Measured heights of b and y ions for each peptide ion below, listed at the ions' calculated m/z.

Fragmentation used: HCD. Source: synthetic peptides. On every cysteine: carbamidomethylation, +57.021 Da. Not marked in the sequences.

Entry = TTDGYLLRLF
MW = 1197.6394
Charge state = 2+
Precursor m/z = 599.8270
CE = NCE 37
#ProductMz;INTENSITY %;ion
166.086;4;y_1
203.103;24;b_2
279.170;5;y_2
318.130;3;b_3
375.151;4;b_4
435.271;21;y_3
548.355;39;y_4
661.440;63;y_5
824.503;22;y_6
881.524;88;y_7
920.484;4;b_8
996.551;100;y_8
1097.599;9;y_9
$$$$

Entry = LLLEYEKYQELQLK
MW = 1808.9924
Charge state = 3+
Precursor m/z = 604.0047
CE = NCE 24
#ProductMz;INTENSITY %;ion
227.175;21;b_2
260.197;1;y_2
340.259;2;b_3
469.302;1;b_4
525.303;1;y_8++
589.824;3;y_9++
630.382;2;y_5
671.356;21;y_10++
735.877;27;y_11++
758.441;2;y_6
792.419;100;y_12++
848.961;14;y_13++
921.504;3;y_7
$$$$

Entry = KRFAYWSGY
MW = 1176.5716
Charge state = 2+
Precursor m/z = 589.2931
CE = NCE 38
#ProductMz;INTENSITY %;ion
182.081;100;y_1
239.103;54;y_2
285.203;9;b_2
326.135;7;y_3
333.690;2;b_5++
426.729;4;b_6++
432.272;3;b_3
470.245;8;b_7++
498.756;4;b_8++
503.309;15;b_4
666.372;40;b_5
852.452;19;b_6
939.484;9;b_7
996.505;12;b_8
1049.484;3;y_8
$$$$

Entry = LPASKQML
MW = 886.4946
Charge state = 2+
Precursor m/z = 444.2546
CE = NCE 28
#ProductMz;INTENSITY %;ion
132.102;6;y_1
211.144;6;b_2
263.142;3;y_2
378.707;5;b_7++
387.713;100;y_7++
391.201;2;y_3
519.296;2;y_4
606.328;10;y_5
677.365;21;y_6
756.407;4;b_7
774.418;20;y_7
$$$$

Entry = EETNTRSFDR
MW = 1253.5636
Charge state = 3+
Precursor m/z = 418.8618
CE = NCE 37
#ProductMz;INTENSITY %;ion
175.119;100;y_1
259.092;2;b_2
290.146;12;y_2
340.677;10;y_5++
391.201;44;y_6++
437.214;16;y_3
448.223;40;y_7++
498.746;57;y_8++
524.246;59;y_4
563.268;9;y_9++
$$$$

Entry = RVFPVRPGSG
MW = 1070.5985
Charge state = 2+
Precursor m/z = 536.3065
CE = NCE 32
#ProductMz;INTENSITY %;ion
163.071;12;y_2
256.177;12;b_2
317.146;82;y_4
378.237;74;b_6++
403.245;53;b_3
498.791;22;b_9++
599.366;32;b_5
669.368;85;y_7
816.436;100;y_8
915.505;72;y_9
$$$$